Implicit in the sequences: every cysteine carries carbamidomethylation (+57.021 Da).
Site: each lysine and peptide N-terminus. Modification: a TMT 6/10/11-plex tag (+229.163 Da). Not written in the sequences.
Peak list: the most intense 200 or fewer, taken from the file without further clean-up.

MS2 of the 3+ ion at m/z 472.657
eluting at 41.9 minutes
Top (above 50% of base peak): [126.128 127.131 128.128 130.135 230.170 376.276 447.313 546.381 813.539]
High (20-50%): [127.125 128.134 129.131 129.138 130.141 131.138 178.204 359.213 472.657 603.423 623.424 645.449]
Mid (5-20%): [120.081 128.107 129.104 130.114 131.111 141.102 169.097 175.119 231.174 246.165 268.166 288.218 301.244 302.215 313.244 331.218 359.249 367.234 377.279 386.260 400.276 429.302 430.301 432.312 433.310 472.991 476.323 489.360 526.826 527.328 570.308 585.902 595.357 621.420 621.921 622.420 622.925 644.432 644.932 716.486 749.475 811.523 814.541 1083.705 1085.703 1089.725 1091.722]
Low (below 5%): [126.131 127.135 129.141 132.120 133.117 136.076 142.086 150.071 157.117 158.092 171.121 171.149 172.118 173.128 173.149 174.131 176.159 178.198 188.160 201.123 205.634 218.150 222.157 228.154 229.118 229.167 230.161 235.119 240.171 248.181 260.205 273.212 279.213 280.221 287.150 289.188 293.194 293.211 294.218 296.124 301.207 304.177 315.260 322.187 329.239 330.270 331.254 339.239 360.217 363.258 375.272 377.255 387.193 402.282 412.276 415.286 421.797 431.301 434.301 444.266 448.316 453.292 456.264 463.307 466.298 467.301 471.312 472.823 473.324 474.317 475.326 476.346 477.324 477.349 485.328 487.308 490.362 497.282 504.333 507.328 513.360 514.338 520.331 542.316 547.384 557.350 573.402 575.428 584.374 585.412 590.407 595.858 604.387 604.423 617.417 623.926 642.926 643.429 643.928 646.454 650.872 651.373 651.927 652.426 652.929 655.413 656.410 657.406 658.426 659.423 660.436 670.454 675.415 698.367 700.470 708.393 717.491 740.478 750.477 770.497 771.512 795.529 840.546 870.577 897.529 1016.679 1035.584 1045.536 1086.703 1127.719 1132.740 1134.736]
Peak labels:
ion	m/z
y1	376.276
y2	447.313
y3	546.381
y4	645.449
y5	716.486
b1++	294.218
b2	700.470
b3	771.512
b3++	386.260
b4	870.577
b5++	485.328
y1-NH3	359.249
y2-H2O	429.302
b3-H2O++	377.255
b5-H2O++	476.323
parent+++	472.657
intact tag	230.170
reporter ion	126.128
reporter ion	126.131
reporter ion	127.125
reporter ion	127.131
reporter ion	127.135
reporter ion	128.128
reporter ion	128.134
reporter ion	129.131
reporter ion	129.138
reporter ion	129.141
reporter ion	130.135
reporter ion	130.141
reporter ion	131.138
intact tag 13C	231.174
y1 13C	377.279
y2 13C	448.316
parent+++ 13C	472.991
parent+++ 13C2	473.324
y3 13C	547.384
y4 13C	646.454
y5 13C	717.491
First choice: KP(ox)AVVAK
ID confidence: probable
Mods: oxidation on P2; Explained intensity: 51%; Backbone bonds with an ion: 6 of 6; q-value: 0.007

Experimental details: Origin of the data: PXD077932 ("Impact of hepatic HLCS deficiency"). The sample is from Mus musculus. Experimental condition: run type: fraction series; material: liver; genotype: Hlcs floxed; time: 24 h fasted; tmt mix: eGFP-injected control and iCre-injected Hlcs liver knockout; fraction: 7. Cleavage enzyme: trypsin. Instrument used: Orbitrap Fusion Lumos. Fragmentation used: HCD.